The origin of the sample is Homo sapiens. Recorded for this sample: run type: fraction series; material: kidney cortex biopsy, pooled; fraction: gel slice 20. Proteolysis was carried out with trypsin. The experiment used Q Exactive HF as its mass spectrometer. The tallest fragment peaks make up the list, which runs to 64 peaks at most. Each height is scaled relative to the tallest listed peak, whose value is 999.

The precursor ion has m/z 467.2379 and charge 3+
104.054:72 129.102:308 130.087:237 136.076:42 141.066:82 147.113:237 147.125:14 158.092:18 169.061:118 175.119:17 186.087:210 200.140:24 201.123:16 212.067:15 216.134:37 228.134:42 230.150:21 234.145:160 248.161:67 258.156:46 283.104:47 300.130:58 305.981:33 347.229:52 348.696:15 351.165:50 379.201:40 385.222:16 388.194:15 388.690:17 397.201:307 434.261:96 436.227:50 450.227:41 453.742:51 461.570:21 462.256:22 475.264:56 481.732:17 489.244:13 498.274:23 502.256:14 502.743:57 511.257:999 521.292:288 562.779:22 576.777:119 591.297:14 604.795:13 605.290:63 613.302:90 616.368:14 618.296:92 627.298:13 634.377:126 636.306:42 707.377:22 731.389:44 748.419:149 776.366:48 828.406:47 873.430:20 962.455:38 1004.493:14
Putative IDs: {"RTTRYDIDMTK": "99%"}
PTMs: none; Calculated monoisotopic mass: 1398.6925 Da; Precursor mass error: -0.5 ppm; Measured neutral mass: 1398.692 Da
Labelled peaks: 147.113 [y1], 248.161 [y2], 379.201 [y3], 258.156 [b2], 397.201 [b6++], 453.742 [b7++], 511.257 [b8++], 576.777 [b9++], 627.298 [b10++], 129.102 [y1-H2O], 130.087 [y1-NH3], 230.150 [y2-H2O], 562.779 [y9-H2O++], 613.302 [y10-H2O++], 498.274 [b4-NH3], 776.366 [b6-NH3], 388.194 [b6-H2O++], 388.690 [b6-NH3++], 502.256 [b8-H2O++], 502.743 [b8-NH3++], 618.296 [b10-H2O++], 104.054 [immonium M], 136.076 [immonium Y]
Probable second peptide in the scan: ANNLSSLSK (2+, m/z 467.25): 186.087 [b2], 234.145 [y2], 300.130 [b3], 347.229 [y3], 434.261 [y4], 521.292 [y5], 634.377 [y6], 748.419 [y7]